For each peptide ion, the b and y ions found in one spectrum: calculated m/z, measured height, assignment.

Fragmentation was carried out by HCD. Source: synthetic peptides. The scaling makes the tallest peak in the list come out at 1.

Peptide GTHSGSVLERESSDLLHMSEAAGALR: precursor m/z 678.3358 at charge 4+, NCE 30
159.076 = 0.052 = b2
175.119 = 0.222 = y1
296.135 = 0.167 = b3
383.167 = 0.114 = b4
416.262 = 0.057 = y4
487.299 = 0.120 = y5
521.759 = 0.427 = y10^2
558.336 = 0.252 = y6
578.301 = 0.042 = y11^2
602.631 = 0.333 = b17^3
634.843 = 0.306 = y12^2
646.311 = 0.135 = b18^3
687.378 = 0.199 = y7
718.336 = 0.133 = b20^3
721.829 = 0.465 = b14^2
774.410 = 1.000 = y8
776.725 = 0.432 = y22^3
778.371 = 0.570 = b15^2
779.388 = 0.224 = y15^2
805.736 = 0.564 = y23^3
834.913 = 0.402 = b16^2
851.422 = 0.161 = y24^3
903.442 = 0.117 = b17^2
905.451 = 0.766 = y9
1042.510 = 0.145 = y10

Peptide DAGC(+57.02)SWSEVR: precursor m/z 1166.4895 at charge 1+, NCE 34
175.119 = 0.463 = y1
187.071 = 0.023 = b2
244.093 = 0.034 = b3
274.187 = 0.584 = y2
403.230 = 0.052 = y3
404.123 = 0.080 = b4
490.262 = 0.061 = y4
491.155 = 0.074 = b5
676.341 = 0.072 = y5
677.235 = 0.062 = b6
763.373 = 0.079 = y6
764.267 = 0.029 = b7
893.309 = 0.044 = b8
980.425 = 0.044 = y8
992.378 = 0.029 = b9
1051.463 = 1.000 = y9

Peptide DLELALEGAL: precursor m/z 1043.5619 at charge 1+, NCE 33
132.102 = 0.043 = y1
203.139 = 0.034 = y2
229.118 = 0.327 = b2
260.160 = 0.035 = y3
358.161 = 1.000 = b3
389.203 = 0.045 = y4
471.245 = 0.588 = b4
502.287 = 0.060 = y5
542.282 = 0.878 = b5
573.324 = 0.008 = y6
655.366 = 0.147 = b6
686.408 = 0.016 = y7
784.409 = 0.037 = b7
841.430 = 0.047 = b8
912.467 = 0.022 = b9

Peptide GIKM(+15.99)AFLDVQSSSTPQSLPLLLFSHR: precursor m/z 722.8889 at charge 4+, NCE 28
171.113 = 0.073 = b2
175.119 = 0.065 = y1
299.208 = 0.020 = b3
330.185 = 0.018 = y5^2
332.678 = 0.019 = b6^2
399.210 = 0.111 = y3
446.733 = 0.271 = b8^2
469.942 = 0.087 = y12^3
491.795 = 0.131 = y8^2
496.268 = 0.157 = b9^2
503.624 = 0.024 = y13^3
517.280 = 0.075 = b5
546.278 = 0.146 = y4
560.297 = 0.113 = b10^2
603.813 = 0.063 = b11^2
633.343 = 0.039 = y17^3
655.883 = 0.031 = y11^2
659.362 = 0.142 = y5
664.349 = 0.152 = b6
666.365 = 0.064 = y18^3
704.409 = 1.000 = y12^2
704.708 = 0.058 = y19^3
754.933 = 0.214 = y13^2
772.446 = 0.072 = y6
777.433 = 0.126 = b7
798.449 = 0.203 = y14^2
841.965 = 0.306 = y15^2
885.481 = 0.599 = y16^2
892.460 = 0.363 = b8
949.510 = 0.203 = y17^2
982.583 = 0.484 = y8
991.528 = 0.150 = b9
1095.667 = 0.032 = y9
1119.587 = 0.035 = b10
1182.699 = 0.070 = y10
1407.811 = 0.068 = y12

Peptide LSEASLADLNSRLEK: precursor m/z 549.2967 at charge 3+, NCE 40
147.113 = 0.566 = y1
201.123 = 1.000 = b2
389.239 = 0.057 = y3
430.253 = 0.101 = y7^2
487.767 = 0.090 = y8^2
523.285 = 0.314 = y9^2
545.341 = 0.061 = y4
579.828 = 0.084 = y10^2
623.344 = 0.131 = y11^2
632.373 = 0.164 = y5
658.862 = 0.105 = y12^2
746.416 = 0.456 = y6
859.500 = 0.421 = y7
974.527 = 0.574 = y8
1045.564 = 0.711 = y9
1158.648 = 0.154 = y10
1245.680 = 0.166 = y11

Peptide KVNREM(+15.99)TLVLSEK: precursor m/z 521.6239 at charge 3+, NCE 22
147.113 = 0.131 = y1
228.171 = 0.028 = b2
276.155 = 0.029 = y2
314.182 = 0.014 = b5^2
363.187 = 0.031 = y3
387.700 = 0.028 = b6^2
438.224 = 0.033 = b7^2
476.271 = 0.056 = y4
494.766 = 0.094 = b8^2
544.300 = 0.118 = b9^2
575.340 = 0.091 = y5
600.842 = 0.091 = b10^2
627.357 = 0.037 = b5
644.358 = 0.075 = b11^2
668.350 = 0.485 = y11^2
688.424 = 0.020 = y6
708.879 = 0.191 = b12^2
717.885 = 1.000 = y12^2
789.472 = 0.026 = y7

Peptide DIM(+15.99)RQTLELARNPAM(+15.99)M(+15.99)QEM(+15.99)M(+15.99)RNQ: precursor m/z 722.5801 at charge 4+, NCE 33
147.076 = 0.873 = y1
229.118 = 0.193 = b2
261.119 = 0.100 = y2
330.660 = 0.046 = b5^2
356.149 = 0.036 = y5^2
376.154 = 0.056 = b3
381.184 = 0.299 = b6^2
417.220 = 0.213 = y3
437.726 = 0.077 = b7^2
486.589 = 0.077 = b12^3
502.247 = 0.098 = b8^2
532.255 = 0.075 = b4
564.256 = 0.212 = y4
591.631 = 0.041 = b15^3
660.313 = 0.109 = b5
672.359 = 0.172 = b11^2
711.291 = 0.301 = y5
729.380 = 1.000 = b12^2
761.361 = 0.329 = b6
777.906 = 0.059 = b13^2
813.425 = 0.606 = b14^2
840.334 = 0.241 = y6
874.445 = 0.128 = b7
886.943 = 0.311 = b15^2
960.460 = 0.062 = b16^2
1003.488 = 0.139 = b8
1007.434 = 0.043 = y16^2